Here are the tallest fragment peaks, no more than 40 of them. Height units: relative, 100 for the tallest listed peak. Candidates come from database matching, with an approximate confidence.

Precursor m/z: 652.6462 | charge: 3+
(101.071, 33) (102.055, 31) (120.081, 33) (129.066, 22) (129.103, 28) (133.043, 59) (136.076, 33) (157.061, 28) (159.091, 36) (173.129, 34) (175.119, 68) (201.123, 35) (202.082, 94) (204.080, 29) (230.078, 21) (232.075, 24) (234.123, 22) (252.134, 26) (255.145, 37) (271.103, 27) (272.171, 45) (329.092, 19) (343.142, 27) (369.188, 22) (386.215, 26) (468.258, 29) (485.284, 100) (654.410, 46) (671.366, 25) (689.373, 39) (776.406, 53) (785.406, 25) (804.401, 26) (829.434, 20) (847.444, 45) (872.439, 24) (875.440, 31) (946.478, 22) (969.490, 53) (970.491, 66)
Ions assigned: Imm-Q 101.071, Imm-E 102.055, Imm-W 159.091, internal SL-CO 173.129, y1 175.119, internal SL 201.123, b2 202.082, internal DN 230.078, y2-NH3 255.145, b3-H2O 271.103, y2 272.171, y3-NH3 369.188, y3 386.215, y4-NH3 468.258, y4 485.284, y5 671.366, y6 785.406, y7 872.439, y8 969.490
First choice: SNSLDNVEQPSNWVNPR
Reliability: near certain, 99%
Other possibilities: none
Formula: C82H126N26O30; Error: +1.8 ppm; Matched intensity: 52%; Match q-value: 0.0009; Neutral mass: 1954.917 Da; Order not fixed by the main ion series: S1-N2, S3-Q9

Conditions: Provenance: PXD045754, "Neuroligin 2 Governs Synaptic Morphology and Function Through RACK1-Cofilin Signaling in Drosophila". Taxonomy: Drosophila melanogaster. The sample: extract: affinity pull-down. Enzymatic digestion was performed using trypsin. Instrument = Q Exactive; fragmentation = HCD.